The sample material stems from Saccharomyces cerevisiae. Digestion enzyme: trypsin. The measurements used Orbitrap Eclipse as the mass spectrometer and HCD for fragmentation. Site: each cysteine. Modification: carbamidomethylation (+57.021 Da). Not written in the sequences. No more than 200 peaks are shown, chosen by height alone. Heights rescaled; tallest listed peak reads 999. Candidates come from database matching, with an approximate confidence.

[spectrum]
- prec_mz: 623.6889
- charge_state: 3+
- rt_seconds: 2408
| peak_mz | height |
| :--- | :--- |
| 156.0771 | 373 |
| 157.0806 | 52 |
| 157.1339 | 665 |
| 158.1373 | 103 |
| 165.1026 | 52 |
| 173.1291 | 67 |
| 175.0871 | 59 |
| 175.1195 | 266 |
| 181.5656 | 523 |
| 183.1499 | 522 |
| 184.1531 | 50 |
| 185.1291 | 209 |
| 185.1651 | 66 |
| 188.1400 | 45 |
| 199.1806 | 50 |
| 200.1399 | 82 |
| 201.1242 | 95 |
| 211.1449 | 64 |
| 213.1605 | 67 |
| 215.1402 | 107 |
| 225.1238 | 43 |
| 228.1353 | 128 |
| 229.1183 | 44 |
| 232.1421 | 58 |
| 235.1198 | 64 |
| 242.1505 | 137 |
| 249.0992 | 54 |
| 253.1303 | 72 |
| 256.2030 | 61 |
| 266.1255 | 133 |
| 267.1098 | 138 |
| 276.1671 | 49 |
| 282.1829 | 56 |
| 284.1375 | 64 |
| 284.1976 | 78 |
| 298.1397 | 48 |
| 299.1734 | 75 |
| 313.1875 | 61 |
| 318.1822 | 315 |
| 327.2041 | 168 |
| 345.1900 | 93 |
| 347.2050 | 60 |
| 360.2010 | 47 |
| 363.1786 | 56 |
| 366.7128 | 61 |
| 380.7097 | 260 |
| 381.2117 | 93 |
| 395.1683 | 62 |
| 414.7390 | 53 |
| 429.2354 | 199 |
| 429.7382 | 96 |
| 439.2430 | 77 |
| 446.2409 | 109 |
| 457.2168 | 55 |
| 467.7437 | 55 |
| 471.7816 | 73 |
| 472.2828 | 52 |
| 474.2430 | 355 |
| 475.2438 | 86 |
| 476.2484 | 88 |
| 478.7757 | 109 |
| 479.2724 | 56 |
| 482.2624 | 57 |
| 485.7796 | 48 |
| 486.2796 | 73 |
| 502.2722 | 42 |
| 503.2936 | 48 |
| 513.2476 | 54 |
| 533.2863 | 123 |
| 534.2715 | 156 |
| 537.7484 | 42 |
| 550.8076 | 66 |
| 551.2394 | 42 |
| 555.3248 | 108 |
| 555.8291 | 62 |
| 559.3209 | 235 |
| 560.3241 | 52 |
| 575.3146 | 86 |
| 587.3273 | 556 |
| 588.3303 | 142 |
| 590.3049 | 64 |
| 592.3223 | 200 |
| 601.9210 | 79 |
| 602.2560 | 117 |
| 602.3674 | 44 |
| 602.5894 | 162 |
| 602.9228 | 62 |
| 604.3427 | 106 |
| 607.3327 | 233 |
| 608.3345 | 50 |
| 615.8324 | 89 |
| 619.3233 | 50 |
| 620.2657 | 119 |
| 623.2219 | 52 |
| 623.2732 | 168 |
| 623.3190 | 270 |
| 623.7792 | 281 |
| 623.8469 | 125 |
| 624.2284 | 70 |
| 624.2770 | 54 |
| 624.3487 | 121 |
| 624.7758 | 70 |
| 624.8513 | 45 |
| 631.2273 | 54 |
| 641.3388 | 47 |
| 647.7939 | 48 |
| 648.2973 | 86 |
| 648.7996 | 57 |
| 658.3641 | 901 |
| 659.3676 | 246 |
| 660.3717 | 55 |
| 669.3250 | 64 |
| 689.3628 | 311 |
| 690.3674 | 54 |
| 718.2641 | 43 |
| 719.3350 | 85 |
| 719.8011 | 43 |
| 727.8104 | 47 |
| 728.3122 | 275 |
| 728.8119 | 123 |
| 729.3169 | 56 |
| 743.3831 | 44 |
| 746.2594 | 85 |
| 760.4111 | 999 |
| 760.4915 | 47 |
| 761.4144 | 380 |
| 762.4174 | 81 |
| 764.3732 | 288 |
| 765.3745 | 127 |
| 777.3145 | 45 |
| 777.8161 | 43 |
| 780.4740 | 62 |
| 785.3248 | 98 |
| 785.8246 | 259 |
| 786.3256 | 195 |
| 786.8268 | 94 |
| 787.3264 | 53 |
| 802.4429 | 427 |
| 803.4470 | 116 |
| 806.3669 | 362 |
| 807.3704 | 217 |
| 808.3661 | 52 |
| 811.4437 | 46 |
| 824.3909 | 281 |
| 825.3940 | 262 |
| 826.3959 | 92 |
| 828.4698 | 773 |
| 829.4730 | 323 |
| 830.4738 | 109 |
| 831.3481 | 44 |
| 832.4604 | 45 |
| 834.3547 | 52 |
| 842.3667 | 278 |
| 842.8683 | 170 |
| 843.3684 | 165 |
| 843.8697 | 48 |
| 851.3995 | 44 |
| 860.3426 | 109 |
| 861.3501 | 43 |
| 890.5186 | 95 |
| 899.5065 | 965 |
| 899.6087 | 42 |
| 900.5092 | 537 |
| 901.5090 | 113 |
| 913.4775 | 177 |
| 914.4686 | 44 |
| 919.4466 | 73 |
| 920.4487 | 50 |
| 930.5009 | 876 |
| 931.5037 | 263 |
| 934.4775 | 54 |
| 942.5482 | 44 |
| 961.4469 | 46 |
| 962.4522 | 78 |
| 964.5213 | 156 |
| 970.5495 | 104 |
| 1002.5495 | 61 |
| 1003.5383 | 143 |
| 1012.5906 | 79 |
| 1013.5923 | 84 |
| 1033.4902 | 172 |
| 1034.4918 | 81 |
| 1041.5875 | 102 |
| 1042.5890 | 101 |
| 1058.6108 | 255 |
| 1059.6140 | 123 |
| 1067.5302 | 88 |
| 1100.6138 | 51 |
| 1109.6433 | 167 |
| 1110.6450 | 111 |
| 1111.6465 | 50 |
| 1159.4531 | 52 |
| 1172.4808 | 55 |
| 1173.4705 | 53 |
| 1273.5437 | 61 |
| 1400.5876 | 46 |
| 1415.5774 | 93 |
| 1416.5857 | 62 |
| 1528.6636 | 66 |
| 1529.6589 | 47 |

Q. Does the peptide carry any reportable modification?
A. Yes. Modification list: acetylation on K7 and acetylation on K11.

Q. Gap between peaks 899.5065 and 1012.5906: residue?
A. Subtraction gives 113.0841, which matches the residue mass of leucine or isoleucine (L/I) (113.0841).

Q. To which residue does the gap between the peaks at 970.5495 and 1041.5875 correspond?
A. The difference is 71.0380, which corresponds to alanine (A), residue mass 71.0371.

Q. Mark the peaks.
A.
760.4111 → b7
899.5065 → y8
658.3641 → y6
828.4698 → y7
587.3273 → y5
900.5092 → y8 isotope
761.4144 → b7 isotope
474.2430 → y4
829.4730 → y7 isotope
175.1195 → y1
380.7097 → b7++
659.3676 → y6 isotope
429.2354 → b8++
327.2041 → internal VGK[Acetyl]
1109.6433 → y10
588.3303 → y5 isotope
533.2863 → b5
901.5090 → y8 2nd isotope
1110.6450 → y10 isotope
830.4738 → y7 2nd isotope
555.3248 → y10++
970.5495 → b9
1041.5875 → b10
1042.5890 → b10 isotope
429.7382 → b8++ isotope
381.2117 → b7++ isotope
475.2438 → y4 isotope
1013.5923 → a10
762.4174 → b7 2nd isotope
1012.5906 → y9
299.1734 → internal AIN
590.3049 → b6
555.8291 → y10++ isotope
313.1875 → internal AK[Acetyl]A
232.1421 → y2
363.1786 → internal PHQ
282.1829 → internal PIA
660.3717 → y6 2nd isotope
457.2168 → y4-NH3
414.7390 → y7++
1111.6465 → y10 2nd isotope
485.7796 → b9++
641.3388 → y6-NH3
360.2010 → y3
811.4437 → y7-NH3
743.3831 → b7-NH3
942.5482 → a9

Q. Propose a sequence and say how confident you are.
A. APHQVGK[Acetyl]PIAK[Acetyl]AINQGR 0.90